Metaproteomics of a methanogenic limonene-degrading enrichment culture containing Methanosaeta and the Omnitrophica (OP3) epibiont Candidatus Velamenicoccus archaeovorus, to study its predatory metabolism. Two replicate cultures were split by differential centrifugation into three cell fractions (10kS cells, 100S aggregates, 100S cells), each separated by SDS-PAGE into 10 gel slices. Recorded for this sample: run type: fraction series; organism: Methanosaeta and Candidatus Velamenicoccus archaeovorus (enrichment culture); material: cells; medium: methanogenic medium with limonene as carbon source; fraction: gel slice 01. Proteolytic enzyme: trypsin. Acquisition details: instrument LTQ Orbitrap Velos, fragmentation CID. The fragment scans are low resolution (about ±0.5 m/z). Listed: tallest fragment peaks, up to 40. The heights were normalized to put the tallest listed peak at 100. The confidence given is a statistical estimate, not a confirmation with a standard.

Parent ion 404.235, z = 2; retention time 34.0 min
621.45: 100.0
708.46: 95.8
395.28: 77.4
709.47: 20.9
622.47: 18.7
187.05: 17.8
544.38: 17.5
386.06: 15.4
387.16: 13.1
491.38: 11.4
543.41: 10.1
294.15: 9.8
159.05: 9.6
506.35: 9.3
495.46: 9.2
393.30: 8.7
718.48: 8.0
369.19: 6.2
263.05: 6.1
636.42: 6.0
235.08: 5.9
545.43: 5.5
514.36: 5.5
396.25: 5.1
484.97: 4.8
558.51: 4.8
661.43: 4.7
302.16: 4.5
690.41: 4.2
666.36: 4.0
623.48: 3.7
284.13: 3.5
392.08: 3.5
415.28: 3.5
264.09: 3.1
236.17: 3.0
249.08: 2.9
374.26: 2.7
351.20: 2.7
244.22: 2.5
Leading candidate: VSDLVFK
Reliability: 99%
Next best: none found
Formula: C38H62N8O11 | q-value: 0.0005 | Observed mass: 806.455 Da
Marked peaks:
294.15 y2 +FK
393.30 y3 +V
506.35 y4 +L
621.45 y5 +D
708.46 y6 +S
187.05 b2 +VS
302.16 b3 +D
415.28 b4 +L
514.36 b5 +V
661.43 b6 +F
690.41 y6-H2O
284.13 b3-H2O
159.05 a2
395.28 p-H2O++
622.47 y5 iso1
709.47 y6 iso1